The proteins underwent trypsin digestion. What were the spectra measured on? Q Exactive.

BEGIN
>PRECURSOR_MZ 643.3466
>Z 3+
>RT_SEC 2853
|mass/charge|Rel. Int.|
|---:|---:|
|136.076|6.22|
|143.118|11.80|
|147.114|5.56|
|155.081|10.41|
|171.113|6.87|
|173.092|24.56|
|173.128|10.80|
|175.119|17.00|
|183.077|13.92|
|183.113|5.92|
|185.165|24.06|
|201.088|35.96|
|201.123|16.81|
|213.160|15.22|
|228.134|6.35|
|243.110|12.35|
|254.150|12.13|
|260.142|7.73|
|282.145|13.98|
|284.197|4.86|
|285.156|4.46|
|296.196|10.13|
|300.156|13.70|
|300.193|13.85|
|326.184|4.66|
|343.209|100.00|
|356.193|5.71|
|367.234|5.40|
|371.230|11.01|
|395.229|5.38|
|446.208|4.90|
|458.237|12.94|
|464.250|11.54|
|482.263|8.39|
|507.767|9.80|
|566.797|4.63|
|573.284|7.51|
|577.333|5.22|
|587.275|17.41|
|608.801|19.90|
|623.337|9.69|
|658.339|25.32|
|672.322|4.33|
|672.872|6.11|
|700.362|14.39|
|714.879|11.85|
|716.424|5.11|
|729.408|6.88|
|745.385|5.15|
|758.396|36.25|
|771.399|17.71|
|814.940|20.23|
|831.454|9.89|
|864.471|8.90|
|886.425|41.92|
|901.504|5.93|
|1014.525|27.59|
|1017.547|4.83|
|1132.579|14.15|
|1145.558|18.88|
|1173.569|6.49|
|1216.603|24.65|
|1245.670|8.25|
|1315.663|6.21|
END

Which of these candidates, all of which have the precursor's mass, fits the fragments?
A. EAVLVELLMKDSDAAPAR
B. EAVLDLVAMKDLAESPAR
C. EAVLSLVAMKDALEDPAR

It's C: EAVLSLVAMKDALEDPAR. Matches among the b and y ions: 7 for A, 7 for B and 21 for C.

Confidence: very strong
Fragment annotation: 143.118 [int. AV-CO], 171.113 [int. AV], 173.092 [a2], 173.128 [int. LS-CO], 175.119 [y1], 183.077 [b2-H2O], 183.113 [int. LS-H2O], 185.165 [int. VL-CO], 201.088 [b2], 201.123 [int. LS], 213.160 [int. VL], 260.142 [int. MK], 282.145 [b3-H2O], 284.197 [int. AVL], 300.156 [b3], 300.193 [int. VLS], 326.184 [y3-NH3], 343.209 [y3], 371.230 [int. AVLS], 395.229 [b4-H2O], 446.208 [int. AMKD], 458.237 [y4], 482.263 [b5-H2O], 507.767 [y9++], 573.284 [y10++], 587.275 [y5], 608.801 [y11++], 658.339 [y12++], 700.362 [y6], 714.879 [y13++], 758.396 [y14++], 771.399 [y7], 814.940 [y15++], 864.471 [y16++], 886.425 [y8], 1014.525 [y9], 1145.558 [y10], 1216.603 [y11], 1315.663 [y12]
Likely also present: AGVNQIVIDSVDDLKAAAK, 3+, precursor 643.02. Ions: 147.114 [y1], 228.134 [b3], 831.454 [y8], 1132.579 [y11], 1245.670 [y12]